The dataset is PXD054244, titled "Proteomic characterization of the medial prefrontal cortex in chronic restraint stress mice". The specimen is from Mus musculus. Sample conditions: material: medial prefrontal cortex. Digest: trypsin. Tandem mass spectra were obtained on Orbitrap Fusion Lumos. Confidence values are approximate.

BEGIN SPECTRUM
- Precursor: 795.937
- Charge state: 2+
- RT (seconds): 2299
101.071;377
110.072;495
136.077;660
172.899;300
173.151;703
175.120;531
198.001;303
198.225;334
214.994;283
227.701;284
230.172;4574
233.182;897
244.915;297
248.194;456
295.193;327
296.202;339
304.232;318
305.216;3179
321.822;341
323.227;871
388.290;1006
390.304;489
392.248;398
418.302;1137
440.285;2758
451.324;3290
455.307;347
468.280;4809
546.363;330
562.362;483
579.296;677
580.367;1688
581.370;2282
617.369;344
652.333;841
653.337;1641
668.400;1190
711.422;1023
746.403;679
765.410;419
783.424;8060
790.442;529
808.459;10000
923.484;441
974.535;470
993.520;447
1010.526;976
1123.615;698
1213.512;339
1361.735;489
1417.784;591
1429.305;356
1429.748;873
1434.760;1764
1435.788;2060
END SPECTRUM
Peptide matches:
1) (tmtpro)-YLSDPMEK(tmtpro), 0.90
Modified residues: a TMTpro tag on the N-terminus and a TMTpro tag on K8 | Calculated monoisotopic mass: 1589.8620 Da | Intensity explained: 62% | Protein: Synaptoporin (Synpr, Q8BGN8) | Stretches of unproven order: none
Ions assigned:
- 451.324: y1
- 580.367: y2
- 711.422: y3
- 808.459: y4
- 923.484: y5
- 1010.526: y6
- 1123.615: y7
- 468.280: b1
- 581.370: b2
- 668.400: b3
- 783.424: b4
- 562.362: y2-H2O
- 790.442: y4-H2O
- 765.410: b4-H2O
- 993.520: b6-H2O
- 440.285: a1
- 136.077: imm. Y
- 305.216: tag ion